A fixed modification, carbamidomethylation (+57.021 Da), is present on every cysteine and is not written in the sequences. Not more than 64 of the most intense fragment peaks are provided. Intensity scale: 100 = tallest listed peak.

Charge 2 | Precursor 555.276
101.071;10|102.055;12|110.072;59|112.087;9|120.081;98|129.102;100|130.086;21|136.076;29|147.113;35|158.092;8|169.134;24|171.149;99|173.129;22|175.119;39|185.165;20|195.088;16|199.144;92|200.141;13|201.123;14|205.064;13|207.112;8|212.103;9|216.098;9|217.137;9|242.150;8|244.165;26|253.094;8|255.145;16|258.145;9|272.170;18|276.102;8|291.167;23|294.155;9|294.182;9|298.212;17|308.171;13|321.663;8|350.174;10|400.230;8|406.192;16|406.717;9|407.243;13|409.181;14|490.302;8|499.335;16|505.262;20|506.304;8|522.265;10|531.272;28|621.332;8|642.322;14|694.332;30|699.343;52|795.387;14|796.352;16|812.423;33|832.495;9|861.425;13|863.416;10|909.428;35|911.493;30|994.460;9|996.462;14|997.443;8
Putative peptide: LSNTYMQPR (99%)
Modified residues: none
Cleavages seen: 8 of 8
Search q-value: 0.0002
From protein: Rho GTPase activator Rga (NCU07688, V5INV2)
Protein's organism: Neurospora crassa
Observed mass: 1108.537 Da
Residues the ladder does not order: none
Peak identities:
101.071;10 [Imm-Q]|102.055;12 [none]|110.072;59 [none]|112.087;9 [Imm-R-NH3]|120.081;98 [none]|129.102;100 [none]|130.086;21 [none]|136.076;29 [Imm-Y]|147.113;35 [none]|158.092;8 [y(1)-NH3+]|169.134;24 [none]|171.149;99 [none]|173.129;22 [a(2)+]|175.119;39 [y(1)+]|185.165;20 [none]|195.088;16 [none]|199.144;92 [none]|200.141;13 [none]|201.123;14 [b(2)+]|205.064;13 [none]|207.112;8 [none]|212.103;9 [none]|216.098;9 [none]|217.137;9 [none]|242.150;8 [none]|244.165;26 [none]|253.094;8 [none]|255.145;16 [y(2)-NH3+]|258.145;9 [none]|272.170;18 [y(2)+]|276.102;8 [none]|291.167;23 [none]|294.155;9 [none]|294.182;9 [none]|298.212;17 [none]|308.171;13 [none]|321.663;8 [none]|350.174;10 [none]|400.230;8 [y(3)+]|406.192;16 [none]|406.717;9 [none]|407.243;13 [none]|409.181;14 [none]|490.302;8 [none]|499.335;16 [none]|505.262;20 [none]|506.304;8 [none]|522.265;10 [none]|531.272;28 [y(4)+]|621.332;8 [none]|642.322;14 [none]|694.332;30 [y(5)+]|699.343;52 [none]|795.387;14 [y(6)+]|796.352;16 [none]|812.423;33 [none]|832.495;9 [none]|861.425;13 [none]|863.416;10 [none]|909.428;35 [y(7)+]|911.493;30 [none]|994.460;9 [none]|996.462;14 [y(8)+]|997.443;8 [none]

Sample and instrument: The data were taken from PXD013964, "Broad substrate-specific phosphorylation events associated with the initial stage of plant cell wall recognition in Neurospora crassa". The origin of the sample is Neurospora crassa. Sample details: strain: FGSC 2489; genotype: wild type; medium: Vogel's salts, pre-grown on 2% sucrose; treatment: glucomannodextrins; dose: 2 mM; time: 2 minute. Digestion: trypsin. Instrument | Q Exactive.